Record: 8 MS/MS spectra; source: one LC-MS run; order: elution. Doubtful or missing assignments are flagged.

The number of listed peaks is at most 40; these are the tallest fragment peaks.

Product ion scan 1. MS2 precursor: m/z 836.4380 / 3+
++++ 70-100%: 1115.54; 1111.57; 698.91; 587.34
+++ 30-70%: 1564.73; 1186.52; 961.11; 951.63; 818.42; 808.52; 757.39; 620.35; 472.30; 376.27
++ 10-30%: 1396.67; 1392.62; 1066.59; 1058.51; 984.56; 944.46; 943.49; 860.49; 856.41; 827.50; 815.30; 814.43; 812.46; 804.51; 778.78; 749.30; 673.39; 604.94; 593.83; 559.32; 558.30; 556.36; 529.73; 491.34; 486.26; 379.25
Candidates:
1) [TMT6plex]-QQTPPGLC[Carbamidomethyl]PLAGN[Deamidated]SVHEDK[TMT6plex]	0.99
Mods: a TMT 6/10/11-plex tag on the N-terminus, carbamidomethylation on C8, deamidation on N13 and a TMT 6/10/11-plex tag on K19
Calculated mass: 2506.2892 Da
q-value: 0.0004
Measured neutral mass: 2506.292 Da
Fragment matches: 1111.57 -> b8 | 698.91 -> y11^2 | 587.34 -> b3 | 1115.54 -> y8 | 951.63 -> b7 | 961.11 -> y16^2 | 757.39 -> y4 | 620.35 -> y3 | 376.27 -> y1 | 472.30 -> y6^2 | 1186.52 -> y9 | 1564.73 -> b13 | 1066.59 -> b18^2 or y18-H2O^2 | 558.30 -> y8^2 | 379.25 -> y4^2 | 1396.67 -> y11 | 778.78 -> y12^2 | 1058.51 -> y7 | 593.83 -> y9^2 | 491.34 -> y2 | 556.36 -> b8^2 | 529.73 -> y7^2 | 1392.62 -> b11 | 486.26 -> b2 | 944.46 -> b16^2 | 856.41 -> y5 | 943.49 -> y6 | 604.94 -> b9^2

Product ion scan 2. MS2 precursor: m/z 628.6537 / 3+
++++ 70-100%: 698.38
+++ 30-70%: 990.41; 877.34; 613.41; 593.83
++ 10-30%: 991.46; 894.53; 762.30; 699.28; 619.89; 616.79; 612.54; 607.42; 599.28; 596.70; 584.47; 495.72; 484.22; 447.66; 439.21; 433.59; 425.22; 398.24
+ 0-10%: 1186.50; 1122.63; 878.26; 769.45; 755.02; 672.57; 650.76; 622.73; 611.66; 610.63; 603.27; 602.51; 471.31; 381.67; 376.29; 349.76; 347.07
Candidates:
1) [TMT6plex]-GPSLNPVLDYDHGS[Formyl]R	0.85
2) none of these	0.15
Mods: a TMT 6/10/11-plex tag on the N-terminus and formylation on S14
Calculated mass: 1882.9376 Da
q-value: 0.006
Measured neutral mass: 1882.939 Da
Fragment matches: 698.38 -> b5 | 990.41 -> y8 | 593.83 -> y10^2 | 877.34 -> y7 | 584.47 -> b4 | 398.24 -> b6^2 | 699.28 -> b5 iso1 | 495.72 -> y8^2 | 762.30 -> y6 | 599.28 -> y5 | 894.53 -> b7 | 447.66 -> b7^2 | 439.21 -> y7^2 | 991.46 -> y8 iso1 | 484.22 -> y4 | 471.31 -> b3 | 381.67 -> y6^2 | 622.73 -> precursor-H2O^3 | 349.76 -> b5^2 | 1122.63 -> b9 | 769.45 -> b12^2 | 347.07 -> y3 | 1186.50 -> y10 | 878.26 -> y7 iso1 | 650.76 -> y11^2

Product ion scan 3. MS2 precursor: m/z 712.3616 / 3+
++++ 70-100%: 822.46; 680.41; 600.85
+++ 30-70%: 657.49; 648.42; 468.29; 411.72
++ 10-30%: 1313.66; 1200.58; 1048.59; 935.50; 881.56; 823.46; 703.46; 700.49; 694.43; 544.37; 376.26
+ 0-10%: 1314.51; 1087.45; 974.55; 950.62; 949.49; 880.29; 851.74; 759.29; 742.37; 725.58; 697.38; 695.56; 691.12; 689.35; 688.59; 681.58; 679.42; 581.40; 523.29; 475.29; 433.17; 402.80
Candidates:
1) NC[Carbamidomethyl]ASPSAASQLILPDSM[Oxidation]K[TMT6plex]	0.99
Mods: carbamidomethylation on C2, oxidation on M17 and a TMT 6/10/11-plex tag on K18
Calculated mass: 2134.0601 Da
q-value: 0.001
Measured neutral mass: 2134.063 Da
Fragment matches: 822.46 -> y5 | 600.85 -> b12^2 | 657.49 -> b13^2 | 648.42 -> b13-H2O^2 | 411.72 -> y5^2 | 468.29 -> y6^2 | 544.37 -> b11^2 | 935.50 -> y6 | 1313.66 -> b13 | 1200.58 -> b12 | 823.46 -> y5 iso1 | 1048.59 -> y7 | 376.26 -> y1 | 433.17 -> b4 | 1087.45 -> b11 | 759.29 -> b8 | 974.55 -> b10 | 742.37 -> b8-NH3 | 523.29 -> y2 | 1314.51 -> b13 iso1 | 581.40 -> y8^2 | 880.29 -> b17^2

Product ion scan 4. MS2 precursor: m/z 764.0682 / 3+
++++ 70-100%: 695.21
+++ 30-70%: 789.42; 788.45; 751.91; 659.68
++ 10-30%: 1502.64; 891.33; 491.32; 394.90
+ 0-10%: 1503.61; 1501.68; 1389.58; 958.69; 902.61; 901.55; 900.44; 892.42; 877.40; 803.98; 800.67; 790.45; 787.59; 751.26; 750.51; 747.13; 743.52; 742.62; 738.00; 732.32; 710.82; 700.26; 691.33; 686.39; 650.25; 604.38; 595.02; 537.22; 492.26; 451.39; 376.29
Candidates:
1) [TMT6plex]-TLENDEEQEALPSLDK[TMT6plex] with an M+1 precursor	0.90
Mods: a TMT 6/10/11-plex tag on the N-terminus and a TMT 6/10/11-plex tag on K16
Calculated mass: 2288.1789 Da
Measured neutral mass: 2289.183 Da (M+1 peak)
Fragment matches: 695.21 -> b10^2 | 788.45 -> y5 | 659.68 -> b9^2 | 789.42 -> y5 iso1 | 394.90 -> y5^2 | 491.32 -> y2 | 891.33 -> b14-H2O^2 or b14-NH3^2 | 751.26 -> b11^2 | 376.29 -> y1 | 1501.68 -> b11 | 901.55 -> y6 | 691.33 -> y4 | 595.02 -> b8^2 | 604.38 -> y3 | 650.25 -> b9-H2O^2 | 492.26 -> y2 iso1 | 902.61 -> y6 iso1 | 451.39 -> y6^2

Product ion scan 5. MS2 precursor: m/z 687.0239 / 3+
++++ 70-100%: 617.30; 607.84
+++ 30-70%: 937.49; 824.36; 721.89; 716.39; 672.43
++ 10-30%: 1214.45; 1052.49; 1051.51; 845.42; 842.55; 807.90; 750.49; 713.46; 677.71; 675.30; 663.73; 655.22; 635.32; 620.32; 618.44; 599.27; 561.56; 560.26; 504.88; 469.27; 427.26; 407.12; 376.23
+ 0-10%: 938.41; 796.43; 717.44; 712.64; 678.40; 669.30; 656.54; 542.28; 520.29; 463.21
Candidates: unassigned
Measured neutral mass: 2058.050 Da

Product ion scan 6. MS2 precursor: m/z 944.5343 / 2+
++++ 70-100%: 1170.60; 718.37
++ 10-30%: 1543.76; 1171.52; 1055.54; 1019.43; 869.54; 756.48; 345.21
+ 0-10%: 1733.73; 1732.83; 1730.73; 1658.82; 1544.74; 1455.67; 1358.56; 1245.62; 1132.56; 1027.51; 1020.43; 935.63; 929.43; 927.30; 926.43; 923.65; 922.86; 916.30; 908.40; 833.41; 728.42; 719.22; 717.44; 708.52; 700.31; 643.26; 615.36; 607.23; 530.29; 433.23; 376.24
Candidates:
1) [TMT6plex]-N[Deamidated]GQILLWDPSTGK[TMT6plex]	0.98
Mods: a TMT 6/10/11-plex tag on the N-terminus, deamidation on N1 and a TMT 6/10/11-plex tag on K13
Calculated mass: 1887.0508 Da
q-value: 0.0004
Measured neutral mass: 1887.054 Da
Fragment matches: 718.37 -> y5 | 1170.60 -> b8 | 1543.76 -> y12 | 869.54 -> b6 | 1019.43 -> y7 | 756.48 -> b5 | 345.21 -> b1 | 1055.54 -> b7 | 1171.52 -> b8 iso1 | 833.41 -> y6 | 1132.56 -> y8 | 1245.62 -> y9 | 643.26 -> b4 | 719.22 -> y5 iso1 | 700.31 -> y5-H2O | 530.29 -> b3 | 935.63 -> precursor-H2O^2 | 1544.74 -> y12 iso1 | 615.36 -> a4 | 433.23 -> y2 | 728.42 -> a5 | 1455.67 -> b11 | 376.24 -> y1 | 1020.43 -> y7 iso1

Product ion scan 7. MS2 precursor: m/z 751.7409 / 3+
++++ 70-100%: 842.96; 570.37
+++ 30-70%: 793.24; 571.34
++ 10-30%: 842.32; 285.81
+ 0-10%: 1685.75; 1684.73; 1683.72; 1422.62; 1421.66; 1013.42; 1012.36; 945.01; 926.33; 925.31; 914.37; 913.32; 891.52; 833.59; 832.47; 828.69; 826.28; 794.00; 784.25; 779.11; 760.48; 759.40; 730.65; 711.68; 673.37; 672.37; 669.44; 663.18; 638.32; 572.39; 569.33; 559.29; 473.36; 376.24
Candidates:
1) [TMT6plex]-DTLLSPDSSFEYVPPK[TMT6plex]	0.99
Mods: a TMT 6/10/11-plex tag on the N-terminus and a TMT 6/10/11-plex tag on K16
Calculated mass: 2252.1982 Da
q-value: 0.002
Measured neutral mass: 2252.201 Da
Fragment matches: 570.37 -> y3 | 793.24 -> b12^2 | 571.34 -> y3 iso1 | 842.32 -> b13^2 | 285.81 -> y3^2 | 711.68 -> b11^2 | 672.37 -> b4 | 759.40 -> b5 | 376.24 -> y1 | 473.36 -> y2 | 673.37 -> b4 iso1 | 833.59 -> b13-H2O^2 | 669.44 -> y4 | 760.48 -> b5 iso1 | 1422.62 -> b11 iso1 | 1421.66 -> b11 | 1683.72 -> b13 | 559.29 -> b3 | 832.47 -> y5

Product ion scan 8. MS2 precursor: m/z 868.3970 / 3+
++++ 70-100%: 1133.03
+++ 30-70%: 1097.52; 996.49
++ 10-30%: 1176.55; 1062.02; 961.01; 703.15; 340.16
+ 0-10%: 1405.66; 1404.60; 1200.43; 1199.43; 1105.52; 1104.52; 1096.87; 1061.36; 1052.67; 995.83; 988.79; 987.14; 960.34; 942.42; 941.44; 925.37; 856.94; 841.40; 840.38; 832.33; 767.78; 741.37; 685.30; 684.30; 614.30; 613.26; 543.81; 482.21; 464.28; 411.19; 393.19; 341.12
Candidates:
1) [TMT6plex]-C[Carbamidomethyl]FGFVTYSNVEEADAAMAASPH	0.90
Mods: a TMT 6/10/11-plex tag on the N-terminus and carbamidomethylation on C1
Calculated mass: 2602.1671 Da
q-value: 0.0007
Measured neutral mass: 2602.169 Da
Fragment matches: 703.15 -> b10^2 | 340.16 -> y3 | 1096.87 -> b18^2 | 840.38 -> b5 | 613.26 -> y6 | 482.21 -> y5 | 1104.52 -> b7 | 960.34 -> b15^2 | 841.40 -> b5 iso1 | 1199.43 -> y12 | 1404.60 -> b10 | 684.30 -> y7 | 1200.43 -> y12 iso1 | 1061.36 -> b17^2 | 411.19 -> y4 | 614.30 -> y6 iso1 | 741.37 -> b4

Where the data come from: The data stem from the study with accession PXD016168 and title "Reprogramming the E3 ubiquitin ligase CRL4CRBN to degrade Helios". Origin (species): Homo sapiens. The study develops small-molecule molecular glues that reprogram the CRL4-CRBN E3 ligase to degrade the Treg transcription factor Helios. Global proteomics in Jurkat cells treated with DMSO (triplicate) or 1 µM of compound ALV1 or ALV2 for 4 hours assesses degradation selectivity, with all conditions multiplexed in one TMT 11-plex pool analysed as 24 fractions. The digestion used trypsin. Acquisition: CID on Orbitrap Fusion Lumos. Expect fragment mass errors of up to 0.5 m/z.